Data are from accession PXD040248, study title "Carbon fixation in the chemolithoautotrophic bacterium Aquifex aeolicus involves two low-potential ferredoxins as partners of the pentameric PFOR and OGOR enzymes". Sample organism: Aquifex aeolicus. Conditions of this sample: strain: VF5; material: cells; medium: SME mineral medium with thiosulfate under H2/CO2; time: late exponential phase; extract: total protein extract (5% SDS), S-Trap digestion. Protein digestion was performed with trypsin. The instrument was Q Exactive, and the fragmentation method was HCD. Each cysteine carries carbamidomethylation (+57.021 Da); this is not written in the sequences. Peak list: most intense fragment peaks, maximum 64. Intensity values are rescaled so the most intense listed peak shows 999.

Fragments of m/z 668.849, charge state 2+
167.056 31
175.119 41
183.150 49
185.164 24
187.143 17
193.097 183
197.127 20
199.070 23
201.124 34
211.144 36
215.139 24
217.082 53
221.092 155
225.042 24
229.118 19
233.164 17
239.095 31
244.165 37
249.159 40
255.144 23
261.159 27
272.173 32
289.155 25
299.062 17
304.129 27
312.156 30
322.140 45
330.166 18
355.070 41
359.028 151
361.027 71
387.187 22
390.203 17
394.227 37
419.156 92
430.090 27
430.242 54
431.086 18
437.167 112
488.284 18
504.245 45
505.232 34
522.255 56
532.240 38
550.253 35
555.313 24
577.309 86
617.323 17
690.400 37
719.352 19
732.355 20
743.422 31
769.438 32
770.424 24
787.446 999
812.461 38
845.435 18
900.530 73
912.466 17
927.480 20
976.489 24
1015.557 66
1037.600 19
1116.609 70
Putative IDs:
#1 GYTDIPIFGTPR: 99%
PTMs: none; Molecular formula: C62H93N15O18; Calculated mass: 1335.6823 Da; Intensity explained: 73%; Bonds covered: 9 of 11; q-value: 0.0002; Peptide ends: one end was not made by the enzyme; Residues whose order the peaks leave open: G1-Y2, G9-T10
Assignments:
167.056 31 ?
175.119 41 y1+
183.150 49 IP-CO internal
185.164 24 ?
187.143 17 ?
193.097 183 a2+
197.127 20 ?
199.070 23 TD-H2O internal
201.124 34 DI-CO internal
211.144 36 IP internal
215.139 24 ?
217.082 53 TD internal
221.092 155 b2+
225.042 24 ?
229.118 19 DI internal
233.164 17 IF-CO internal
239.095 31 ?
244.165 37 ?
249.159 40 ?
255.144 23 y2-NH3+
261.159 27 IF internal
272.173 32 y2+
289.155 25 ?
299.062 17 ?
304.129 27 b3-H2O+
312.156 30 TDI-H2O internal
322.140 45 b3+
330.166 18 TDI internal
355.070 41 ?
359.028 151 ?
361.027 71 ?
387.187 22 ?
390.203 17 ?
394.227 37 y7++
419.156 92 b4-H2O+
430.090 27 ?
430.242 54 y4+
431.086 18 ?
437.167 112 b4+
488.284 18 ?
504.245 45 ?
505.232 34 ?
522.255 56 a5+
532.240 38 b5-H2O+
550.253 35 b5+
555.313 24 ?
577.309 86 y5+
617.323 17 ?
690.400 37 y6+
719.352 19 ?
732.355 20 ?
743.422 31 ?
769.438 32 y7-H2O+
770.424 24 y7-NH3+
787.446 999 y7+
812.461 38 ?
845.435 18 ?
900.530 73 y8+
912.466 17 ?
927.480 20 ?
976.489 24 ?
1015.557 66 y9+
1037.600 19 ?
1116.609 70 y10+